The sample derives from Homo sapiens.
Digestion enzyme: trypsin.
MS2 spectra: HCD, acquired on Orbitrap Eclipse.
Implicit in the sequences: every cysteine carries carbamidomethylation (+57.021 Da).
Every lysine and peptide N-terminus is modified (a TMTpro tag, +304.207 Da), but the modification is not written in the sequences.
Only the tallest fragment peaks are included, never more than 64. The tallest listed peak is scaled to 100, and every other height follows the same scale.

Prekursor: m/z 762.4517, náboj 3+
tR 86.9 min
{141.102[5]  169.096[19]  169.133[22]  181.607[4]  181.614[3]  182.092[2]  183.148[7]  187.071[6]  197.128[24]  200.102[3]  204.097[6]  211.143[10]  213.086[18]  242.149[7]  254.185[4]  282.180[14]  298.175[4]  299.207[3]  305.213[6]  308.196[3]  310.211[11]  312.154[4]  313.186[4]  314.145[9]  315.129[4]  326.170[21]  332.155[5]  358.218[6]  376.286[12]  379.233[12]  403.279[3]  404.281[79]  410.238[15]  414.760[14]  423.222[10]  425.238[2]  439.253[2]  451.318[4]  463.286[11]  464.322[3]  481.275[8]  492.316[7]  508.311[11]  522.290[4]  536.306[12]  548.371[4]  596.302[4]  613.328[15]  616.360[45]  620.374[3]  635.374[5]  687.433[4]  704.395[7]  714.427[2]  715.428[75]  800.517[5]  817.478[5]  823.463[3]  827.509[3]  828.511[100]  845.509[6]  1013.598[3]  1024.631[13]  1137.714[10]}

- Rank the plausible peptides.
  {"VPDVLPVLPDLPLPAIQAN": "99%"}

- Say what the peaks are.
  internal PA-CO at 141.102, internal PA at 169.096, internal PV-CO at 169.133, internal LP-CO at 183.148, y2-NH3 at 187.071, internal PV at 197.128, internal QA at 200.102, y2 at 204.097, internal LP at 211.143, internal PD at 213.086, internal IQ at 242.149, internal LPA at 282.180, cleaved tag at 305.213, internal PLP at 308.196, internal VLP at 310.211, internal PDV at 312.154, internal AIQ at 313.186, y3-H2O at 314.145, y3-NH3 at 315.129, internal LPD at 326.170, y3 at 332.155, a1 at 376.286, internal PLPA at 379.233, b1 at 404.281, internal PAIQ at 410.238, internal PDLP at 423.222, internal PDVL at 425.238, internal LPDL at 439.253, internal PAIQA at 481.275, internal PLPAI at 492.316, internal PDVLP at 522.290, internal PDLPL at 536.306, y6-NH3 at 596.302, y6 at 613.328, b3 at 616.360, internal PLPAIQ at 620.374, internal PVLPDL at 635.374, a4 at 687.433, b4 at 715.428, a5 at 800.517, y8 at 823.463, b5 at 828.511, b7 at 1024.631, b8 at 1137.714

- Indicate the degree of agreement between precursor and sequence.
  The calculated m/z is 762.4528, so the error is -1.5 ppm.

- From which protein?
  Elongin-A (ELOA, Q14241), residues 476 to 494.

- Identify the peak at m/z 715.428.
  The peak at m/z 715.428 is b4: the first 4 residues (VPDV), charge 1+.

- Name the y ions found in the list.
  y2, y3, y6 and y8.